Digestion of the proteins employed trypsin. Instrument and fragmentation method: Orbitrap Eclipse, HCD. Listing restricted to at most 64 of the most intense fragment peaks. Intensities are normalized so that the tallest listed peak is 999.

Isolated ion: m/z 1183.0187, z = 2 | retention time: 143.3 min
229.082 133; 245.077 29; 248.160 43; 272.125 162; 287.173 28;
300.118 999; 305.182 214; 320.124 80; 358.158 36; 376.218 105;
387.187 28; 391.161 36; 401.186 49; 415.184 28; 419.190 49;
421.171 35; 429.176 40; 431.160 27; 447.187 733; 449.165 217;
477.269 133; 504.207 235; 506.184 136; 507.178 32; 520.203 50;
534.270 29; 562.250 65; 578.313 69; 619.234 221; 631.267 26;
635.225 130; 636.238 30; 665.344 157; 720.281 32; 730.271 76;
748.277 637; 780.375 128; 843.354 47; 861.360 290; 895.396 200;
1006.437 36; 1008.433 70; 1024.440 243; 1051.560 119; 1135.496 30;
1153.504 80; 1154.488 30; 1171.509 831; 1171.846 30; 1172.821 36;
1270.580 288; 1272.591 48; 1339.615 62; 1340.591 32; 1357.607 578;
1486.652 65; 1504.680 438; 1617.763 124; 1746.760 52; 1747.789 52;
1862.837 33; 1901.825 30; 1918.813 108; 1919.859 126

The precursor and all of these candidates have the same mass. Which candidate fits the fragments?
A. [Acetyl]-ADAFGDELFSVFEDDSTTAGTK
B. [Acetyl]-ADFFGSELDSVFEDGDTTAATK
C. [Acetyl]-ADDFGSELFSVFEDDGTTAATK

Choice A, [Acetyl]-ADAFGDELFSVFEDDSTTAGTK.

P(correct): 0.99
Assignments:
300.118  b3+
1171.509  y11+
447.187  b4+
748.277  b7+
1357.607  y13+
1504.680  y14+
861.360  b8+
1270.580  y12+
1024.440  y10+
504.207  b5+
619.234  b6+
449.165  internal FGDE
305.182  y3+
895.396  y9+
272.125  a3+
665.344  y7+
229.082  b2+
477.269  y5+
780.375  y8+
1617.763  y15+
376.218  y4+
320.124  internal FGD
1153.504  y11-H2O+
730.271  b7-H2O+
1008.433  b9+
578.313  y6+
419.190  a4+
843.354  b8-H2O+
248.160  y2+
429.176  b4-H2O+
391.161  internal DAFG
358.158  internal DEL
1006.437  y10-H2O+
720.281  a7+
1340.591  y13-NH3+
1901.825  y18-NH3+
1154.488  y11-NH3+
245.077  internal DE
415.184  internal GDEL
287.173  y3-H2O+